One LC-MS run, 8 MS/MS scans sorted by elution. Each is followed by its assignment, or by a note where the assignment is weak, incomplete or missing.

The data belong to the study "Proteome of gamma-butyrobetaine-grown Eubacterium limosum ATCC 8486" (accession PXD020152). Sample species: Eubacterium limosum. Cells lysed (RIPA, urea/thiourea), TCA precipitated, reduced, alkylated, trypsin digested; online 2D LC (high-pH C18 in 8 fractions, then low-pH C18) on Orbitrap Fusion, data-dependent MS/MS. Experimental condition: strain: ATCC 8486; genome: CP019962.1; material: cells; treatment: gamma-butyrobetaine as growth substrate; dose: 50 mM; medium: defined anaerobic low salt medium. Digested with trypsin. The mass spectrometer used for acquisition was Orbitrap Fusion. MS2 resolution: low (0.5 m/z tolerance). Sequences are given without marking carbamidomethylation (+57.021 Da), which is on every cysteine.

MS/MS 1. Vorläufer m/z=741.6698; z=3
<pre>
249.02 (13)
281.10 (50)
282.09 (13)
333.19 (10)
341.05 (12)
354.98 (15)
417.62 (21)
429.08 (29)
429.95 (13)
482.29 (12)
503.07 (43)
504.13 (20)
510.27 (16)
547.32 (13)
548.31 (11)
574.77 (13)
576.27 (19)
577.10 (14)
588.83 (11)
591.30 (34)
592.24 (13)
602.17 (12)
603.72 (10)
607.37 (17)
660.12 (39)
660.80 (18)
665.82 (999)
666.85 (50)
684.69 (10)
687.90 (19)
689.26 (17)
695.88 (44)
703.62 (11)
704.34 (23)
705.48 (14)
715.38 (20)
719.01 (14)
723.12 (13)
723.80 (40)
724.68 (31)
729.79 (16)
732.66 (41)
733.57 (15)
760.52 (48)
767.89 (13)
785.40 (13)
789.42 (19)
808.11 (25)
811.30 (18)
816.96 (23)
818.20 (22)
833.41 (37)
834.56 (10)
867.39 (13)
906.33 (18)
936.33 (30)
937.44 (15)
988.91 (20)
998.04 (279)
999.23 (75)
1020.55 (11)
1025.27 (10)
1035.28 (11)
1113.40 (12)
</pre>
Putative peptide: DIPFESEEKEN(+0.98)AELEEGTR, very likely
Monoisotopic mass: 2221.9863 Da | Precursor error: +0.6 ppm
Explained peaks: 591.30 is y(5)+; 704.34 is y(6)+; 833.41 is y(7)+; 998.04 is y(17)++; 665.82 is y(17)+++; 695.88 is b(12)++; 760.52 is b(13)++; 816.96 is b(14)++; 988.91 is y(17)-H2O++; 592.24 is y(5)+ M+1; 834.56 is y(7)+ M+1

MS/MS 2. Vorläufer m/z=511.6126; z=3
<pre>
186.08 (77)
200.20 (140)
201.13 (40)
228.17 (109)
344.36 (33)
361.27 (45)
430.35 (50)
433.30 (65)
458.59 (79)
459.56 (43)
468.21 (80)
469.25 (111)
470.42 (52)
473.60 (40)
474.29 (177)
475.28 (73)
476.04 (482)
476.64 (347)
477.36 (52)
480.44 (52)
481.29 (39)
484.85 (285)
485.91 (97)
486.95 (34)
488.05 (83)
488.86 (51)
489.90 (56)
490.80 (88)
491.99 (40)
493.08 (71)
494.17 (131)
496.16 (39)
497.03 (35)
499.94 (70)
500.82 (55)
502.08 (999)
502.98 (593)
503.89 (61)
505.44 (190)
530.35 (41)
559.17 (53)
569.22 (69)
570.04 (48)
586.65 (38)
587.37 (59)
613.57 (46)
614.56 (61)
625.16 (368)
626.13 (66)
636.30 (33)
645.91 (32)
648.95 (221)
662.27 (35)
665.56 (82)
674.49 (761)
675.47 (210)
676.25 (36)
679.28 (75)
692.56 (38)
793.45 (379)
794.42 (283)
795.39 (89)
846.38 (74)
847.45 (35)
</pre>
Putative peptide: GKPLYQGN(+0.98)SILWR, very likely
Monoisotopic mass: 1531.8147 Da | Precursor error: +0.8 ppm
Explained peaks: 361.27 is y(2)+; 474.29 is y(3)+; 587.37 is y(4)+; 846.38 is y(7)+; 488.05 is y(8)++; 186.08 is b(2)+; 430.35 is b(8)++; 530.35 is b(10)++; 665.56 is y(11)-H2O++; 674.49 is y(5)+ or y(11)++; 475.28 is y(3)+ M+1; 847.45 is y(7)+ M+1

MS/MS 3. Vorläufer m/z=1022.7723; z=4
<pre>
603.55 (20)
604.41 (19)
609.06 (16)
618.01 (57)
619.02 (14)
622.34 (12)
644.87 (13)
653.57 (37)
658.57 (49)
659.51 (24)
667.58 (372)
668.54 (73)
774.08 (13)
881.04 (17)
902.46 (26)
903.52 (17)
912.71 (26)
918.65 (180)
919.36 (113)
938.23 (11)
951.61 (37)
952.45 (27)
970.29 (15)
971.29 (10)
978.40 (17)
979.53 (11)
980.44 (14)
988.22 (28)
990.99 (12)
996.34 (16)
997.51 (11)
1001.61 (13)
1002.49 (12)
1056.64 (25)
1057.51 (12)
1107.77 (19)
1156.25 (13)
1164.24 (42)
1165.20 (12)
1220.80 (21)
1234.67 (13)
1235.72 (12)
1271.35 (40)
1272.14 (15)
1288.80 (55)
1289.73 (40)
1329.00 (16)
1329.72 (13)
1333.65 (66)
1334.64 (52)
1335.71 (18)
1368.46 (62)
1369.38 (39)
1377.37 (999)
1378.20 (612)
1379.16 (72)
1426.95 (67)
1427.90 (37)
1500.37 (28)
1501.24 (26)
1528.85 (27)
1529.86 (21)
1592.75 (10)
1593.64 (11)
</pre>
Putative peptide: AGPHKIQGIGAGFVPDTLNTGVYDEIIKVDNEDAFATGR at M+2, very likely
Monoisotopic mass: 4085.0494 Da
Explained peaks: 1164.24 is y(21)++; 1220.80 is y(22)++; 1271.35 is y(23)++; 1377.37 is y(25)++; 918.65 is y(25)+++; 1426.95 is y(26)++; 951.61 is y(26)+++; 1500.37 is y(27)++; 902.46 is b(9)+; 618.01 is b(13)++; 1333.65 is b(14)+; 667.58 is b(14)++; 988.22 is b(20)++; 903.52 is b(9)+ M+1; 1334.64 is b(14)+ M+1

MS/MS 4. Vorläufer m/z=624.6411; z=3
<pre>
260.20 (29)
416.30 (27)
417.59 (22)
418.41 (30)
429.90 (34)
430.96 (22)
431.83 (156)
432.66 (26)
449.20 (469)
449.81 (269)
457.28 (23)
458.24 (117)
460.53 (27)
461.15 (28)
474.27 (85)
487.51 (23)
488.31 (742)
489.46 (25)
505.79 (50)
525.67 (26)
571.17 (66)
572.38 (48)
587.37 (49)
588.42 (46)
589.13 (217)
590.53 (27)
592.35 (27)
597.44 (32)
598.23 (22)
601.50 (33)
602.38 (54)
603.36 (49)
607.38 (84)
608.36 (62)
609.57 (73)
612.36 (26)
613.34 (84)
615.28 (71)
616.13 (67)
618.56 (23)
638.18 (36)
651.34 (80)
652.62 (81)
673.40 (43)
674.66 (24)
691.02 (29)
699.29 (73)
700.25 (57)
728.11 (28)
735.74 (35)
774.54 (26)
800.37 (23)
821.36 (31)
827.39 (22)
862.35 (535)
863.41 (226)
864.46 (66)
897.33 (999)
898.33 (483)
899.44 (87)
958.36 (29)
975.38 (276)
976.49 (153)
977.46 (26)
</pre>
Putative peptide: IN(+0.98)DVQQYLPDYFDIK, likely; or INDVQ(+0.98)QYLPDYFDIK, long shot
These differ only in where the modification sits.
Explained peaks, taking the likeliest candidate: 260.20 is y(2)+; 800.37 is y(6)+; 897.33 is y(7)+; 449.20 is y(7)++; 505.79 is y(8)++; 587.37 is y(9)++; 651.34 is y(10)++; 571.17 is b(5)+; 699.29 is b(6)+; 862.35 is b(7)+; 431.83 is b(7)++; 975.38 is b(8)+; 488.31 is b(8)++; 898.33 is y(7)+ M+1; 976.49 is b(8)+ M+1

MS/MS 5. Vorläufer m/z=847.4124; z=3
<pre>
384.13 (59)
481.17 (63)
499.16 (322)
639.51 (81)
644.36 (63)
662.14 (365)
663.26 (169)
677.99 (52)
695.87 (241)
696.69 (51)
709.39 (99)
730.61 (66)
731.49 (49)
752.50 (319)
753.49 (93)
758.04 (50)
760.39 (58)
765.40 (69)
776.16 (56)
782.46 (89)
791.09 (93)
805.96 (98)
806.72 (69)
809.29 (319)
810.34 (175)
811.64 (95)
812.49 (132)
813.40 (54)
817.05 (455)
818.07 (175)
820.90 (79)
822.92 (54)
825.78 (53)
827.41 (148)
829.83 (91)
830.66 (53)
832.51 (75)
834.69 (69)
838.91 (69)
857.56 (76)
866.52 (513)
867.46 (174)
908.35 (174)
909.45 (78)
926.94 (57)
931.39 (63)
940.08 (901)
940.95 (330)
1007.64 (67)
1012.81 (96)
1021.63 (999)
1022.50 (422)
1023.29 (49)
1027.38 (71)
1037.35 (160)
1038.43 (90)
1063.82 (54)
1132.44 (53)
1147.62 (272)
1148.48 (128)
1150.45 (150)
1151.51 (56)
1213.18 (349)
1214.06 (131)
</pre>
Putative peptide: AIGHLDPGAASSAEILEVFYN(+0.98)HMP, very likely
Monoisotopic mass: 2539.2053 Da | Precursor error: +4.0 ppm
Explained peaks: 384.13 is y(3)+; 499.16 is y(4)+; 662.14 is y(5)+; 809.29 is y(6)+; 908.35 is y(7)+; 1037.35 is y(8)+; 1150.45 is y(9)+; 832.51 is b(9)+; 639.51 is b(14)++; 695.87 is b(15)++; 752.50 is b(16)++; 817.05 is b(17)++; 866.52 is b(18)++; 940.08 is b(19)++; 1021.63 is b(20)++; 1147.62 is b(22)++; 1213.18 is b(23)++; 481.17 is y(4)-H2O+; 1132.44 is y(9)-H2O+; 663.26 is y(5)+ M+1; 810.34 is y(6)+ M+1; 909.45 is y(7)+ M+1; 1038.43 is y(8)+ M+1; 1151.51 is y(9)+ M+1

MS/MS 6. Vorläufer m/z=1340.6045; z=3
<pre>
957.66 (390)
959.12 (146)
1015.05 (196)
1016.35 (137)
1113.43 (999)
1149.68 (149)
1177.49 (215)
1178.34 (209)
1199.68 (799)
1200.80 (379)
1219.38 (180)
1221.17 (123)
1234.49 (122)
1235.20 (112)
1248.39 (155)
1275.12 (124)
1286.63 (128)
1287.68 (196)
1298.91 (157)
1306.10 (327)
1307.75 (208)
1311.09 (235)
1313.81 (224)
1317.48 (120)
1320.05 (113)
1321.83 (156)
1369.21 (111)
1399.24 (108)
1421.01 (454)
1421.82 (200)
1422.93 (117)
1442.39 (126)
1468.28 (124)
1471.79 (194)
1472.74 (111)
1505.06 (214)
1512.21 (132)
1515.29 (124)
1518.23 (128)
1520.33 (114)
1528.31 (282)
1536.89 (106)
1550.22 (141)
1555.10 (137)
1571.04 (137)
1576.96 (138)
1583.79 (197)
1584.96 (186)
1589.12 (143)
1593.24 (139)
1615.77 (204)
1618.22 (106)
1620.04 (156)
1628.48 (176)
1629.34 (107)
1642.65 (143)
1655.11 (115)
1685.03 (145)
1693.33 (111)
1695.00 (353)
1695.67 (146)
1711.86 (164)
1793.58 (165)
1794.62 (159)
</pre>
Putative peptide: CTLEEMAQNTPFELEPVDWCPTGYYIDSDVRPGK at M+2, very likely
Monoisotopic mass: 4016.7907 Da
Explained peaks: 1149.68 is y(10)+; 957.66 is y(16)++; 1015.05 is y(17)++; 1113.43 is y(19)++; 1177.49 is y(20)++; 1298.91 is y(22)++; 1421.01 is y(24)++; 1528.31 is y(26)++; 1693.33 is y(29)++

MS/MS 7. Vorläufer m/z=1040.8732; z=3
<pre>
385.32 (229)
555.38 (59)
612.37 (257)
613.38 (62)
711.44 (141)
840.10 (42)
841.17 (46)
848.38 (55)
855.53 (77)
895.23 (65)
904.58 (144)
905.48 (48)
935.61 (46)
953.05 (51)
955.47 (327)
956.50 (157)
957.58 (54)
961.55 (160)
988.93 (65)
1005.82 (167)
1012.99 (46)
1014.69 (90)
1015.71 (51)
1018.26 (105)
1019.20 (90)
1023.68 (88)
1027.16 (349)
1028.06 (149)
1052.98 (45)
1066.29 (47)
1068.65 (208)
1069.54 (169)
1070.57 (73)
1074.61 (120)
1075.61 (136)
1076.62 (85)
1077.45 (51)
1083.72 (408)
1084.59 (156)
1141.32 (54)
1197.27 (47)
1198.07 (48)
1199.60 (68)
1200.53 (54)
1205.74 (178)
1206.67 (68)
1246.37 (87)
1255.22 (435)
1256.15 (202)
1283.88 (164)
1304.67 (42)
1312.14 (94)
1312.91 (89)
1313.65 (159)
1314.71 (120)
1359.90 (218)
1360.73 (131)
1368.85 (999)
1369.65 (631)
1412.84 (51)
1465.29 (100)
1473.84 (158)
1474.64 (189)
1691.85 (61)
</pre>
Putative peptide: EHPVTGGGLPTYGTEVLVNMIN(+0.98)EVGGLPLR, very likely
Monoisotopic mass: 3119.5961 Da | Precursor error: +0.5 ppm
Explained peaks: 385.32 is y(3)+; 555.38 is y(5)+; 612.37 is y(6)+; 711.44 is y(7)+; 955.47 is y(9)+; 1068.65 is y(10)+; 1199.60 is y(11)+; 1313.65 is y(12)+; 1412.84 is y(13)+; 848.38 is b(9)+; 904.58 is b(18)++; 961.55 is b(19)++; 1027.16 is b(20)++; 1083.72 is b(21)++; 1141.32 is b(22)++; 1205.74 is b(23)++; 1255.22 is b(24)++; 1283.88 is b(25)++; 1312.14 is b(26)++; 1368.85 is b(27)++; 1473.84 is b(29)++; 1018.26 is b(20)-H2O++; 1074.61 is b(21)-H2O++; 1246.37 is b(24)-H2O++; 1359.90 is b(27)-H2O++; 613.38 is y(6)+ M+1; 1069.54 is y(10)+ M+1; 1200.53 is y(11)+ M+1; 1314.71 is y(12)+ M+1

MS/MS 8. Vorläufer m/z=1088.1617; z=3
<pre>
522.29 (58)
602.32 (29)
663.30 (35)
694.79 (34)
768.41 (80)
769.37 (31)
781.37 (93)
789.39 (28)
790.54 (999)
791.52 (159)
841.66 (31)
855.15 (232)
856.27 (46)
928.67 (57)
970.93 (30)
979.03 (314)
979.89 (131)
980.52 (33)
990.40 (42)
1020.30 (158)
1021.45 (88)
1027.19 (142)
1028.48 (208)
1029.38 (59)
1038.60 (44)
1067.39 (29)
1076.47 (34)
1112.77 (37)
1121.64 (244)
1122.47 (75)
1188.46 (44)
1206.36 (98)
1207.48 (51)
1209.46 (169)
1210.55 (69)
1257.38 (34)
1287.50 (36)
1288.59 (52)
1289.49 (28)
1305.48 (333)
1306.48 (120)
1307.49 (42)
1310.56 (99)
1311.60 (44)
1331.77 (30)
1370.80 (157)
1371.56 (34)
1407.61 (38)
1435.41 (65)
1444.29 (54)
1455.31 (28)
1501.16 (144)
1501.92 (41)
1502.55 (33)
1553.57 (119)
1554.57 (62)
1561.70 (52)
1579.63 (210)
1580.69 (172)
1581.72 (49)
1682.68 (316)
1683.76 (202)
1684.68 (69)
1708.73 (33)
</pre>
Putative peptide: QSGGSGQFGDVWVTFEPGDTPNDDFVFIDK at M+1, very likely
Monoisotopic mass: 3260.4575 Da
Explained peaks: 522.29 is y(4)+; 1209.46 is y(10)+; 1310.56 is y(11)+; 1579.63 is y(14)+; 790.54 is y(14)++; 1708.73 is y(15)+; 855.15 is y(15)++; 979.03 is y(17)++; 1028.48 is y(18)++; 1121.64 is y(19)++; 1020.30 is b(11)+; 1206.36 is b(12)+; 1305.48 is b(13)+; 1553.57 is b(15)+; 1682.68 is b(16)+; 1027.19 is b(20)++; 1370.80 is b(26)++; 1501.16 is b(28)++; 1407.61 is y(12)-H2O+; 1561.70 is y(14)-H2O+; 1188.46 is b(12)-H2O+; 1287.50 is b(13)-H2O+; 1021.45 is b(11)+ M+1; 1207.48 is b(12)+ M+1; 1210.55 is y(10)+ M+1; 1306.48 is b(13)+ M+1; 1311.60 is y(11)+ M+1; 1554.57 is b(15)+ M+1; 1580.69 is y(14)+ M+1; 1683.76 is b(16)+ M+1